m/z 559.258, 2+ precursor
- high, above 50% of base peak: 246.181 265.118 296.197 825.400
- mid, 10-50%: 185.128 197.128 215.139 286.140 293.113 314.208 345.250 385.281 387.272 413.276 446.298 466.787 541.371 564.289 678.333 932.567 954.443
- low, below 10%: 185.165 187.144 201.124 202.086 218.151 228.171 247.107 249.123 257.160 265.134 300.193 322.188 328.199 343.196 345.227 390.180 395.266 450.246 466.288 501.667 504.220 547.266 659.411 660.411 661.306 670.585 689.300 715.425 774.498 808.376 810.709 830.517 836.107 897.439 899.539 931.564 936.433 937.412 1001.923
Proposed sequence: YEFNNQFR
ID confidence: almost certain
Lower-ranked matches: nothing close
Modifications: none | Calculated mass: 1116.4989 Da | Bonds covered: 6 of 7 | Protein match: CTP synthase (pyrG, P59040) | Protein positions: 472-479 | Measured neutral mass: 1116.501 Da | Residues whose order the peaks leave open: F7-R8
Annotated peaks: 322.188 = y2, 450.246 = y3, 564.289 = y4, 678.333 = y5, 825.400 = y6, 954.443 = y7, 293.113 = b2, 547.266 = y4-NH3, 661.306 = y5-NH3, 808.376 = y6-NH3, 936.433 = y7-H2O, 937.412 = y7-NH3, 265.118 = a2, 390.180 = NQF internal, 504.220 = FNNQ internal

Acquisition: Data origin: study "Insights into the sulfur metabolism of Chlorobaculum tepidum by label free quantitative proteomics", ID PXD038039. Taxon: Chlorobaculum tepidum TLS. Sample details: material: whole cell lysate; time: 20 hours post incubation. The digestion used trypsin. Peptides were fragmented with HCD.